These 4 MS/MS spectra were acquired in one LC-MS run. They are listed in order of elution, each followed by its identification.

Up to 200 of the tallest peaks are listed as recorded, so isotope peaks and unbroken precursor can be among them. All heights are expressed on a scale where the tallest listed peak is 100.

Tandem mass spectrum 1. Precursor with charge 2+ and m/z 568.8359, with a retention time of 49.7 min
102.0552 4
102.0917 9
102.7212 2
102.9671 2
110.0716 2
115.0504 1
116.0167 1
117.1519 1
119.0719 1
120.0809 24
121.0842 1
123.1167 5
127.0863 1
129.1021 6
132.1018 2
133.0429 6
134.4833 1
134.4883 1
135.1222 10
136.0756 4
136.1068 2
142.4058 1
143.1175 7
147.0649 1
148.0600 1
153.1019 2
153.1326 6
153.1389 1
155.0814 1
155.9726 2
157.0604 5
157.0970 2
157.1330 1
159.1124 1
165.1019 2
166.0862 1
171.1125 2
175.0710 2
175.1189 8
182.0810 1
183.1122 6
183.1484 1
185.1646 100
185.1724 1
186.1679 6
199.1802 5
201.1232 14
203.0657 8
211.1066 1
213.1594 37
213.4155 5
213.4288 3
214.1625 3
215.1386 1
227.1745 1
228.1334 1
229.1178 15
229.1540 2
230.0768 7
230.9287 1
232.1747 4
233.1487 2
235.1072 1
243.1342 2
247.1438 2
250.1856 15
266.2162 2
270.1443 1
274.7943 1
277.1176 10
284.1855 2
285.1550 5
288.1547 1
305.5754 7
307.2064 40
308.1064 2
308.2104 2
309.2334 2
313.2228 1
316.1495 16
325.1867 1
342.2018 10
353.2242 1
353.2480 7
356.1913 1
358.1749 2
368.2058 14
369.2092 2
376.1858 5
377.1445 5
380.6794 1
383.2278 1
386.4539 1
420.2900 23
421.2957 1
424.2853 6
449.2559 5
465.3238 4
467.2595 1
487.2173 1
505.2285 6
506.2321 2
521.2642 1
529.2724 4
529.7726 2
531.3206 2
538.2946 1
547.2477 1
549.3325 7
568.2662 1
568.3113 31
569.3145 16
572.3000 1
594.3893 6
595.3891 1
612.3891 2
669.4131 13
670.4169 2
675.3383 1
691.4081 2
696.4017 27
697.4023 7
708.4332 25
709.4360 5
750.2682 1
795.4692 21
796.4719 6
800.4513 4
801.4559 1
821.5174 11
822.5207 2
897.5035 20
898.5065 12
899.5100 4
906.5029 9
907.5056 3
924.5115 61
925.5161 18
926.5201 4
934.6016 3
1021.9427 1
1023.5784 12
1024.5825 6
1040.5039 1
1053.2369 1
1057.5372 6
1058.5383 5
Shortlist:
- IVEVFEIGPK(+6) [secure, 99%]
Molecular formula: C48[13C]6H87N11O15
Error: -1.0 ppm
Source protein: Collagen alpha-1(XII) chain (Col12a1, Q60847)
Measured neutral mass: 1135.657 Da
Residues whose order the peaks leave open: none
Annotation:
imm E	102.0552
imm F	120.0809
imm F iso1	121.0842
int GP-CO	127.0863
y1-H2O	135.1222
y1-NH3	136.1068
int IG-CO	143.1175
y1	153.1326
int GP	155.0814
int IG	171.1125
a2	185.1646
a2 iso1	186.1679
int VE-CO	201.1232
int VE-H2O	211.1066
b2	213.1594
b2 iso1	214.1625
int EI-CO	215.1386
int VE	229.1178
y2-H2O	232.1747
int EI	243.1342
int VF	247.1438
y2	250.1856
int FE	277.1176
y3	307.2064
y3 iso1	308.2104
b3	342.2018
int EVF-H2O	358.1749
int EVF	376.1858
y4	420.2900
y4 iso1	421.2957
int EVFE	505.2285
int EVFE iso1	506.2321
y5-H2O	531.3206
y5	549.3325
y6	696.4017
y6 iso1	697.4023
y7	795.4692
y7 iso1	796.4719
y8-H2O	906.5029
y8-H2O iso1	907.5056
y8	924.5115
y8 iso1	925.5161
y8 iso2	926.5201
y9	1023.5784
y9 iso1	1024.5825

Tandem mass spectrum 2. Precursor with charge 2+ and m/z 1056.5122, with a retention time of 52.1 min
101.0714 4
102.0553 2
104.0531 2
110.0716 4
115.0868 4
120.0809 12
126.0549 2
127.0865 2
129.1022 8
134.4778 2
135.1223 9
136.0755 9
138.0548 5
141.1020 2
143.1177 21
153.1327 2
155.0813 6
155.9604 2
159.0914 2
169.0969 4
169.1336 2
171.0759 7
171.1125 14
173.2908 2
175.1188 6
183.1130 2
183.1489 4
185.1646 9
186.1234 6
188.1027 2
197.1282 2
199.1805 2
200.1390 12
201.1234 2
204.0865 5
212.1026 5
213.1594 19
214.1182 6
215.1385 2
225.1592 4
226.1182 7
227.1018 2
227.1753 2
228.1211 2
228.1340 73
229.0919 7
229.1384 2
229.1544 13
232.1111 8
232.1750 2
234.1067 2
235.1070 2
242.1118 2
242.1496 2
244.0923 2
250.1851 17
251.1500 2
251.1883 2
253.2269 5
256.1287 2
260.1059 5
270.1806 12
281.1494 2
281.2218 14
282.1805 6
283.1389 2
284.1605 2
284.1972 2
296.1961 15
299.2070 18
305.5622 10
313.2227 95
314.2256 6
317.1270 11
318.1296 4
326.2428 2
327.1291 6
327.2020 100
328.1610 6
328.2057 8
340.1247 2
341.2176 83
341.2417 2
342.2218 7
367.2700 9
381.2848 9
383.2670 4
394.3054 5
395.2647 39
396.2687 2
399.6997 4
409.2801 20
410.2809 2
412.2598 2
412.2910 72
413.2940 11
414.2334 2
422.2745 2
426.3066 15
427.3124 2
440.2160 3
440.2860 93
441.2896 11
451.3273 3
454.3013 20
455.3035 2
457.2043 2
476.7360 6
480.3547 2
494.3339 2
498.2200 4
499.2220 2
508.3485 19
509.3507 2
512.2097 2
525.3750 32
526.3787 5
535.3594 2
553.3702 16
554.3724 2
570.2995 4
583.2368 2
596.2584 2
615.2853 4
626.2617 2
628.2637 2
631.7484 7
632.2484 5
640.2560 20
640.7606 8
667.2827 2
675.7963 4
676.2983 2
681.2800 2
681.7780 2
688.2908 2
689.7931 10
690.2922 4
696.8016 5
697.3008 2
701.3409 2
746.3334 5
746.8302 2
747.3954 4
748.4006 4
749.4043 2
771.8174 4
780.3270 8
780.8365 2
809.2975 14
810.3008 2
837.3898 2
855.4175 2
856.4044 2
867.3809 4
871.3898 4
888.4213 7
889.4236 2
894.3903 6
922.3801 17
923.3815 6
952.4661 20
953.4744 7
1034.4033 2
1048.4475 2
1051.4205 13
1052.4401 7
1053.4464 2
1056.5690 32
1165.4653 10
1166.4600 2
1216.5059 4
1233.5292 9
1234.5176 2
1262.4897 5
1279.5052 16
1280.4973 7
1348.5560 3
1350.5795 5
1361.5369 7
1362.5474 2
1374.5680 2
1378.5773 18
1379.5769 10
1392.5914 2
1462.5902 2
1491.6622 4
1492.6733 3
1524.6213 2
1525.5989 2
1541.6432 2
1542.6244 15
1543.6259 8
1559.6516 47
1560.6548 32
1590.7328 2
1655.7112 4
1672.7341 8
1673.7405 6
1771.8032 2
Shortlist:
- LGGIVLPNDGQC(cam)HLENNVY [probable, 90%]
Molecular formula: C91H142N26O30S
Error: -0.4 ppm
Source protein: Integrin beta-1 (Itgb1, P09055)
Measured neutral mass: 2111.010 Da
Cleavage: one end was not made by the enzyme
Residues whose order the peaks leave open: L1-G2, G10-Q11, H13-N17, V18-Y19
Annotation:
imm Q	101.0714
imm E	102.0553
imm H	110.0716
imm Y	136.0755
a2	143.1177
b2	171.1125
a3	200.1390
b3	228.1340
b3 iso1	229.1384
int GIV	270.1806
y2	281.1494
a4	313.2227
a4 iso1	314.2256
int IVL	326.2428
int PND	327.1291
int GGIV	327.2020
int NNV	328.1610
int GGIV iso1	328.2057
b4	341.2176
b4 iso1	342.2218
int GIVL	383.2670
a5	412.2910
a5 iso1	413.2940
b5-H2O	422.2745
int LPND	440.2160
b5	440.2860
b5 iso1	441.2896
int ENNV	457.2043
int PNDGQ	512.2097
a6	525.3750
a6 iso1	526.3787
b6-H2O	535.3594
b6	553.3702
b6 iso1	554.3724
y13-NH3²⁺	771.8174
y13²⁺	780.3270
y7-NH3	871.3898
y7	888.4213
y7 iso1	889.4236
y8	1048.4475
y10-NH3	1216.5059
y10	1233.5292
y11	1348.5560
y12	1462.5902
y13-H2O	1541.6432
y13-NH3	1542.6244
y13-NH3 iso1	1543.6259
y13	1559.6516
y13 iso1	1560.6548
y14-NH3	1655.7112
y14	1672.7341
y14 iso1	1673.7405
y15	1771.8032

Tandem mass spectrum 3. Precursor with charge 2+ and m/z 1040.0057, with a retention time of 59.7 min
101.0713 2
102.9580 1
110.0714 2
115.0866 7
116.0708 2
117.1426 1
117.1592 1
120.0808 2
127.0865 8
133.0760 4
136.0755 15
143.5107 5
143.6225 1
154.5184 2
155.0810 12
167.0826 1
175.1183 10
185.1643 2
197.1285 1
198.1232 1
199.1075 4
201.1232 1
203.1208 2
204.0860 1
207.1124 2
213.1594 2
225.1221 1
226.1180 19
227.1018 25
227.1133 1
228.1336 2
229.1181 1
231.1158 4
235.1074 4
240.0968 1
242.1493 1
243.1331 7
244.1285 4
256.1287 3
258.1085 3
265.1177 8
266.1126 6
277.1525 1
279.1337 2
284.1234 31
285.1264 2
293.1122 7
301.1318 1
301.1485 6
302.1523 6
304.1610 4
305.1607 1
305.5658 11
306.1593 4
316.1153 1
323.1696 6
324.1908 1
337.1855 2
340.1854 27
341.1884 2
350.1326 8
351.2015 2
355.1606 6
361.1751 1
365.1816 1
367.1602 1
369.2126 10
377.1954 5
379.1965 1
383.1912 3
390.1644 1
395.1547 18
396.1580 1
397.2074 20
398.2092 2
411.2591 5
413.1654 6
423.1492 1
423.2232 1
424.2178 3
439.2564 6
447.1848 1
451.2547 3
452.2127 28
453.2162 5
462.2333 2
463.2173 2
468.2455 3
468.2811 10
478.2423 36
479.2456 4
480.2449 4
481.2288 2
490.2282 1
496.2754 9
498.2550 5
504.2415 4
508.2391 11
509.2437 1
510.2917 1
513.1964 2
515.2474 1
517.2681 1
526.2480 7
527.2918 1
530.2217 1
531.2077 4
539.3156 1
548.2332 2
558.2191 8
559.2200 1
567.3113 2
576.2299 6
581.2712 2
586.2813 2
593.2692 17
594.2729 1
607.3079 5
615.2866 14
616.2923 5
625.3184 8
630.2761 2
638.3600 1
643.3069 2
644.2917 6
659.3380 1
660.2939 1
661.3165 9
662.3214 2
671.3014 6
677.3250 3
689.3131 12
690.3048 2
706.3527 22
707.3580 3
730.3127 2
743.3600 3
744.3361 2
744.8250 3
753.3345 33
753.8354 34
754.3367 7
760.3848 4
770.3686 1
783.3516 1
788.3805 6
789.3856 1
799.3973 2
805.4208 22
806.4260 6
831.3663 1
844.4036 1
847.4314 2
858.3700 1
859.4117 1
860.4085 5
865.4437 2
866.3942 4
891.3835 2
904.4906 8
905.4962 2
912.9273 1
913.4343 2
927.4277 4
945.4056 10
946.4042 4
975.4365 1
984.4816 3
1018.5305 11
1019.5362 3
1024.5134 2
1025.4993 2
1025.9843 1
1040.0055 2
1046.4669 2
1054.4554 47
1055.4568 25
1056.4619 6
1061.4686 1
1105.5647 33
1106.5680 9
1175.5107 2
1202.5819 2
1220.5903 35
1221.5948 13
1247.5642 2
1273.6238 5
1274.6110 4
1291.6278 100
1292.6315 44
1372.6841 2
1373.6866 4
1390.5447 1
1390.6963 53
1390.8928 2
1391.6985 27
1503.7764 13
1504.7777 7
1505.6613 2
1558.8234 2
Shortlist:
- YEGPELVADSNVVLDTAMR [secure, 99%]
Molecular formula: C89H143N23O32S
Error: -1.0 ppm
Measured neutral mass: 2077.997 Da
Cleavage: one end was not made by the enzyme
Residues whose order the peaks leave open: Y1-E2
Annotation:
int GP-CO	127.0865
imm Y	136.0755
int GP	155.0810
y1	175.1183
int LV-CO	185.1643
int PE-CO	199.1075
int LD-CO	201.1232
int LV	213.1594
int EL-H2O	225.1221
int PE	227.1018
int LD	229.1181
int EL	243.1331
a2	265.1177
int EGP-H2O	266.1126
int EGP	284.1234
int EGP iso1	285.1264
b2	293.1122
int SNV	301.1485
y2	306.1593
int PEL	340.1854
int PEL iso1	341.1884
b3	350.1326
y3	377.1954
int GPEL	397.2074
int GPEL iso1	398.2092
int EGPE	413.1654
int PELV	439.2564
b4	447.1848
y4	478.2423
y4 iso1	479.2456
int PELVA	510.2917
a5	548.2332
b5-H2O	558.2191
b5-H2O iso1	559.2200
b5	576.2299
y5	593.2692
y5 iso1	594.2729
int PELVAD	625.3184
a6	661.3165
a6 iso1	662.3214
b6-H2O	671.3014
b6	689.3131
y6	706.3527
y6 iso1	707.3580
a7	760.3848
b7-H2O	770.3686
b7	788.3805
b7 iso1	789.3856
y7	805.4208
y7 iso1	806.4260
b8	859.4117
y16²⁺	865.4437
y8	904.4906
y8 iso1	905.4962
y9	1018.5305
y9 iso1	1019.5362
p²⁺	1040.0055
b10	1061.4686
y10	1105.5647
y10 iso1	1106.5680
b11	1175.5107
y11-H2O	1202.5819
y11	1220.5903
y11 iso1	1221.5948
y12-H2O	1273.6238
y12	1291.6278
y12 iso1	1292.6315
y13-H2O	1372.6841
y13	1390.6963
y13 iso1	1391.6985
y14	1503.7764
y14 iso1	1504.7777

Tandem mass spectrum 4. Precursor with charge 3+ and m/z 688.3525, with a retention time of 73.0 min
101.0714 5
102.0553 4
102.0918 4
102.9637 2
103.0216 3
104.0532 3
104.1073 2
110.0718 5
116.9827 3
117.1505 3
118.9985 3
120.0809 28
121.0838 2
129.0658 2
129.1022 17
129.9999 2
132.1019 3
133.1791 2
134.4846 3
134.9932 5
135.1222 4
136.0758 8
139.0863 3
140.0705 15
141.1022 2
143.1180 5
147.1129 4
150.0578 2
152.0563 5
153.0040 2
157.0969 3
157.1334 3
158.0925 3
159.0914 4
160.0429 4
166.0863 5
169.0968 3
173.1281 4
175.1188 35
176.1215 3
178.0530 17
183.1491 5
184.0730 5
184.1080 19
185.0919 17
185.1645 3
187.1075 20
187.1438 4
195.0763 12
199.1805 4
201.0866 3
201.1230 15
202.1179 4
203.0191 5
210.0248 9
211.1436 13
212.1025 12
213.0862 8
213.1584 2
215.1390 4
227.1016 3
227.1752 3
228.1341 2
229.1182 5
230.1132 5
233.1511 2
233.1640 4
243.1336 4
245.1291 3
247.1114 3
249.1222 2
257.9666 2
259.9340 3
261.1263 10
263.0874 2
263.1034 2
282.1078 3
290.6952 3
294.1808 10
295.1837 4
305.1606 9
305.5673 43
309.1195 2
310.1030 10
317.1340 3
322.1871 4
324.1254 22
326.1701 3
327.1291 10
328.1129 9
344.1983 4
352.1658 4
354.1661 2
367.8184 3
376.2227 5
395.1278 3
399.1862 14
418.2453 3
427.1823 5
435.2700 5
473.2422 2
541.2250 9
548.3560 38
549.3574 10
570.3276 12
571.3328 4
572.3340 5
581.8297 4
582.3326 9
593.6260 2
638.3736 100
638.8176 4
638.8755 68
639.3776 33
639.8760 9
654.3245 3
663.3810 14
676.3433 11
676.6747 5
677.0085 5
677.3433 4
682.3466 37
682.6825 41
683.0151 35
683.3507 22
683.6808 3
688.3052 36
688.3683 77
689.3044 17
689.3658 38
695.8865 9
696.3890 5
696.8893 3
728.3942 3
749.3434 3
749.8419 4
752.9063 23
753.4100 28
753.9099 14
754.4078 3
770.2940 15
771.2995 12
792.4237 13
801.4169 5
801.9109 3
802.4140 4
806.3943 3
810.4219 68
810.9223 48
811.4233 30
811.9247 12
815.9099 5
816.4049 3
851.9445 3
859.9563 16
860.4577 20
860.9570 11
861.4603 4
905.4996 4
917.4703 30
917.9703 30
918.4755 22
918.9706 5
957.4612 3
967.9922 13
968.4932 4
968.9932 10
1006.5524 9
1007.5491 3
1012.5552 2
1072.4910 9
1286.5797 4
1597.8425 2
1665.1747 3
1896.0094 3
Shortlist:
- QTDVDNDLRTLEDILFR [secure, 99%]
Molecular formula: C88H143N25O32
Error: +1.2 ppm
Source protein: Fibrinogen gamma chain (Fgg, Q8VCM7)
Measured neutral mass: 2062.036 Da
Cleavage: one end was not made by the enzyme
Residues whose order the peaks leave open: none
Annotation:
a1	101.0714
imm E	102.0553
imm F	120.0809
imm F iso1	121.0838
y1-NH3	158.0925
y1	175.1188
y1 iso1	176.1215
int TL-CO	187.1438
int IL-CO	199.1805
int DL-CO	201.1230
a2	202.1179
b2-H2O	212.1025
b2-NH3	213.0862
int TL	215.1390
int IL	227.1752
int DL	229.1182
b2	230.1132
int LE	243.1336
y2-NH3	305.1606
y2	322.1871
b3-H2O	327.1291
b3-NH3	328.1129
y3-NH3	418.2453
b4-NH3	427.1823
y3	435.2700
b5-H2O	541.2250
y4	548.3560
y4 iso1	549.3574
y9²⁺	581.8297
y10²⁺	638.3736
y10²⁺ iso1	638.8755
y10²⁺ iso2	639.3776
y10²⁺ iso3	639.8760
y5	663.3810
p-H2O³⁺	682.3466
p-H2O³⁺ iso1	682.6825
p-H2O³⁺ iso2	683.0151
p-H2O³⁺ iso3	683.3507
y11²⁺	695.8865
y11²⁺ iso1	696.3890
y11²⁺ iso2	696.8893
b13-H2O²⁺	749.3434
b13-NH3²⁺	749.8419
y12²⁺	752.9063
y12²⁺ iso1	753.4100
y12²⁺ iso2	753.9099
y12²⁺ iso3	754.4078
b7-H2O	770.2940
b7-H2O iso1	771.2995
y6	792.4237
y13-H2O²⁺	801.4169
y13²⁺	810.4219
y13²⁺ iso1	810.9223
y13²⁺ iso2	811.4233
y13²⁺ iso3	811.9247
y14²⁺	859.9563
y14²⁺ iso1	860.4577
y14²⁺ iso2	860.9570
y14²⁺ iso3	861.4603
y7	905.4996
y15²⁺	917.4703
y15²⁺ iso1	917.9703
y15²⁺ iso2	918.4755
y15²⁺ iso3	918.9706
y16²⁺	967.9922
y16²⁺ iso1	968.4932
y16²⁺ iso2	968.9932
y8	1006.5524
y8 iso1	1007.5491

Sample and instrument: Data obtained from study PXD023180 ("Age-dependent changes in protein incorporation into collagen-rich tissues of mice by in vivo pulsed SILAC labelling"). Organism(s): Mus musculus. Male mice were fed a heavy-lysine SILAC diet for 3-week pulses at different ages (weaning to 7 weeks, with or without a 3-week light chase; 12–15 weeks; 42–45 weeks). The study measured new protein incorporation into cartilage, bone, skin and plasma to follow proteome turnover during skeletal growth and ageing. Sample details: treatment: pulsed SILAC heavy lysine diet. Peptides were produced with trypsin as the protease. Fragmentation: HCD.